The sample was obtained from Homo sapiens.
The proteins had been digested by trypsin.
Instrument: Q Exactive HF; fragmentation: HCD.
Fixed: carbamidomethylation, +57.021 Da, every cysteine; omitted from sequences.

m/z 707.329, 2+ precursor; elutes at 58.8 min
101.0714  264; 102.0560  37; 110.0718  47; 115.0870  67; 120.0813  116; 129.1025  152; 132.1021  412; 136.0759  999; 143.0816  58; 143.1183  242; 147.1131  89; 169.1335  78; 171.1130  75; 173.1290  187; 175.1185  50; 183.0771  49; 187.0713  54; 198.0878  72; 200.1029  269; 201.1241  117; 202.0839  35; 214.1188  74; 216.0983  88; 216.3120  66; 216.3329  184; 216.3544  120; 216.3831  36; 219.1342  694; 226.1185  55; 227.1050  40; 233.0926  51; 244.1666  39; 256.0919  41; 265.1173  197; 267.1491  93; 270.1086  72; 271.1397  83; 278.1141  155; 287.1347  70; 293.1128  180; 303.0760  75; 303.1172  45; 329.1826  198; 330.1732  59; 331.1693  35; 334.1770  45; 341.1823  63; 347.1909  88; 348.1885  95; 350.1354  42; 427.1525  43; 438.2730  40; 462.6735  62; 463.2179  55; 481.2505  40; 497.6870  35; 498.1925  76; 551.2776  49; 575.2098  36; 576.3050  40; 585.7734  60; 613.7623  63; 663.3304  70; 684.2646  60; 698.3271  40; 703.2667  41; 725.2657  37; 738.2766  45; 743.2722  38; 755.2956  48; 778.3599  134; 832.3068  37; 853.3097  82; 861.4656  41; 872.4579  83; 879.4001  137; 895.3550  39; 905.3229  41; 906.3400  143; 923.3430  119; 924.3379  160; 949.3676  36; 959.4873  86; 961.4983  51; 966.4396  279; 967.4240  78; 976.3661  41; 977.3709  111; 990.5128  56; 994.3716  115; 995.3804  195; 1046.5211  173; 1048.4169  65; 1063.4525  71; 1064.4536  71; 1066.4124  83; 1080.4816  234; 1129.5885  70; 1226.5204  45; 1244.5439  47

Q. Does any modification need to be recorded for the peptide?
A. No.

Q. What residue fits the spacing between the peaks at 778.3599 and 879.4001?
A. Spacing 101.0402 -> threonine (T), residue mass 101.0477.

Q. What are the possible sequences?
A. GLYNSTDSLDSNK (firm)

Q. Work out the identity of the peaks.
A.
147.11  y1
348.19  y3
463.22  y4
576.31  y5
663.33  y6
778.36  y7
879.40  y8
966.44  y9
1080.48  y10
171.11  b2
334.18  b3
129.10  y1-H2O
1063.45  y10-NH3
1226.52  y11-NH3
613.76  y11-NH3²⁺
143.12  a2
698.33  parent-H2O²⁺
136.08  immonium Y
1064.45  y10-NH3 isotope